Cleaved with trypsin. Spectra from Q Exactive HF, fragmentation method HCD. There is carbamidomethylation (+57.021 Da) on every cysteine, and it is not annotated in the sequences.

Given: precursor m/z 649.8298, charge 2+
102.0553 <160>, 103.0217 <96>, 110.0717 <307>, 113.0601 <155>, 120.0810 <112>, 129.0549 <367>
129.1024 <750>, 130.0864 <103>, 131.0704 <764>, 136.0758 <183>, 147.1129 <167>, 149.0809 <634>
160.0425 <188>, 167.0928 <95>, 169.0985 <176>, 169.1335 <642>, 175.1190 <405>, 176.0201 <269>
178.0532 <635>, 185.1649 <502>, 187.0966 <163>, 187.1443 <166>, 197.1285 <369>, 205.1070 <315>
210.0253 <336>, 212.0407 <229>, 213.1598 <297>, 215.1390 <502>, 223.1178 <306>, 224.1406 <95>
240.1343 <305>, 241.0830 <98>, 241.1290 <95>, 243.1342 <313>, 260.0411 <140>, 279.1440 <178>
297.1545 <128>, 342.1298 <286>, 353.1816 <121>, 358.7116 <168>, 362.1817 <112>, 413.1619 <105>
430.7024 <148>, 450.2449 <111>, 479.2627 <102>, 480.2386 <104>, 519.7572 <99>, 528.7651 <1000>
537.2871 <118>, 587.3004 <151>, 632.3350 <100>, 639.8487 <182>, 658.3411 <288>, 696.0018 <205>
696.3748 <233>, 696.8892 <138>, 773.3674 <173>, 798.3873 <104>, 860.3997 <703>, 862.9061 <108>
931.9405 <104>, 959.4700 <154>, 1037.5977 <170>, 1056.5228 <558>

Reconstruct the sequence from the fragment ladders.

The 2+ precursor ion, m/z 649.8298, has neutral mass 1297.645 Da.

y fragments, read from the C-terminus, starting with one water and one proton (19.018):
y1 175.1190: +156.1012 = R
y3 450.2449: +275.1259 = perhaps F + Q, or K + M(+15.99) (order unknown)
y4 587.3004: +137.0555 = H
y5 658.3411: +71.0407 = A
y6 773.3674: +115.0263 = D
y7 860.3997: +87.0323 = S
y8 959.4700: +99.0703 = V
y9 1056.5228: +97.0528 = P
Last y ion to whole peptide (MH+): 242.13 = perhaps E + L/I, or K + N (order unknown)

From these steps alone: <gap 242.13>PVSDAH<gap 275.1259>R.

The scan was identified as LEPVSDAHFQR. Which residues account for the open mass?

LE weighs 242.127, for the gap of 242.13.
FQ weighs 275.127, for the gap of 275.1259.
Its calculated mass is 1297.641 Da, and the precursor gives 1297.645.

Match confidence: 99%
Peak identities: [(102.0553, "Imm-E"), (110.0717, "Imm-H"), (120.0810, "Imm-F"), (175.1190, "y1"), (215.1390, "a2"), (243.1342, "b2"), (430.7024, "y7^2+"), (450.2449, "y3"), (480.2386, "y8^2+"), (519.7572, "y9-18^2+"), (528.7651, "y9^2+"), (587.3004, "y4"), (658.3411, "y5"), (773.3674, "y6"), (860.3997, "y7"), (959.4700, "y8"), (1056.5228, "y9")]